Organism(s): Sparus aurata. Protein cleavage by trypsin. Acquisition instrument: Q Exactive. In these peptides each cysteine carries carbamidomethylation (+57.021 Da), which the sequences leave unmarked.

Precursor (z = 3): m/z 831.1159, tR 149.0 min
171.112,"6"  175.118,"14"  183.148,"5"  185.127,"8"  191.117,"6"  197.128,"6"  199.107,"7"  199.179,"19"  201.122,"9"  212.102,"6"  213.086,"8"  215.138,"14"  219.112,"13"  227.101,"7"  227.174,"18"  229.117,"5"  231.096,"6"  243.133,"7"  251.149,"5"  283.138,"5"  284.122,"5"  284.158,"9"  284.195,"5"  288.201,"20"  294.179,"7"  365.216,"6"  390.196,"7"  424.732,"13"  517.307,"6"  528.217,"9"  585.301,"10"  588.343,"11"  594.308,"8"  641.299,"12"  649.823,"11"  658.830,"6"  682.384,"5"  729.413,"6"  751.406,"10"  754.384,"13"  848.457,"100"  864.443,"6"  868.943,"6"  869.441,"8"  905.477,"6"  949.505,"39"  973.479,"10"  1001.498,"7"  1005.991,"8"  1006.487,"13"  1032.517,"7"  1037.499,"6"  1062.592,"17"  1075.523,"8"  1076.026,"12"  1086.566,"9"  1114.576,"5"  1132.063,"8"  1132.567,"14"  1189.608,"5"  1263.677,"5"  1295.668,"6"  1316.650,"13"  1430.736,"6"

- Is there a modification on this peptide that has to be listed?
  None.

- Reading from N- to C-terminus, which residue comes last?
  That is arginine (R).

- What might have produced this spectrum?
  TSLEGKIDELTELLTPYATQIR
Match probability: 95%

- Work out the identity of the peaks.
  - 175.12: y1
- 288.20: y2
- 517.31: y4
- 588.34: y5
- 751.41: y6
- 848.46: y7
- 424.73: y7(2+)
- 949.51: y8
- 1062.59: y9
- 729.41: b7
- 973.48: b9
- 1086.57: b10
- 594.31: b11(2+)
- 1316.65: b12
- 658.83: b12(2+)
- 284.16: b3-H2O
- 585.30: b11-H2O(2+)
- 649.82: b12-H2O(2+)
- 171.11: internal TP-CO
- 197.13: internal LT-H2O
- 199.11: internal TP
- 199.18: internal LL-CO
- 201.12: internal SL
- 213.09: internal TE-H2O
- 215.14: internal LT
- 227.17: internal LL
- 229.12: internal ID
- 231.10: internal TE
- 243.13: internal LE

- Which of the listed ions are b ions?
  b7, b9, b10, b11 and b12.